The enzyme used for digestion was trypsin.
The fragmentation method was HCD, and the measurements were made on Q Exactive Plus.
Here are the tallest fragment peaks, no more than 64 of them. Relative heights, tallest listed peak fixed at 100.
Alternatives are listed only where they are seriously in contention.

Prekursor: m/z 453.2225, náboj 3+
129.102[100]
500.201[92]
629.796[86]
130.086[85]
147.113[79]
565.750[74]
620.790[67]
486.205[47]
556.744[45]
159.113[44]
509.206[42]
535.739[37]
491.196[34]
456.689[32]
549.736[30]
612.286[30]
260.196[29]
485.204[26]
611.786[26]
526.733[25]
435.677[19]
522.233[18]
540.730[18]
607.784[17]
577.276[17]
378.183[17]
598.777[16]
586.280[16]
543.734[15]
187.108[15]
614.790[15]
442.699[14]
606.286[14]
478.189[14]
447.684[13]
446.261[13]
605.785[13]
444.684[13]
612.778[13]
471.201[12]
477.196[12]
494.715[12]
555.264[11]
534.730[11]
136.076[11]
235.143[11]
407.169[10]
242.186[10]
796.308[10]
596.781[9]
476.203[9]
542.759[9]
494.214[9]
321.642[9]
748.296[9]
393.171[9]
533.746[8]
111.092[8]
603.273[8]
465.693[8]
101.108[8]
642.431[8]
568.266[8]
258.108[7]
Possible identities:
#1 VSSTLSGLEGELK + a calcium ion in place of two protons (+37.947 Da) (site open) (90%)
Assignments: 101.108 -> Imm-K | 129.102 -> y1-18 | 130.086 -> y1-17 | 147.113 -> y1 | 159.113 -> a2 | 187.108 -> b2 | 242.186 -> y2-18 | 260.196 -> y2 | 446.261 -> y4 | 542.759 -> y10(2+) | 577.276 -> y11-18(2+) | 586.280 -> y11(2+) | 620.790 -> y12-18(2+) | 629.796 -> y12(2+)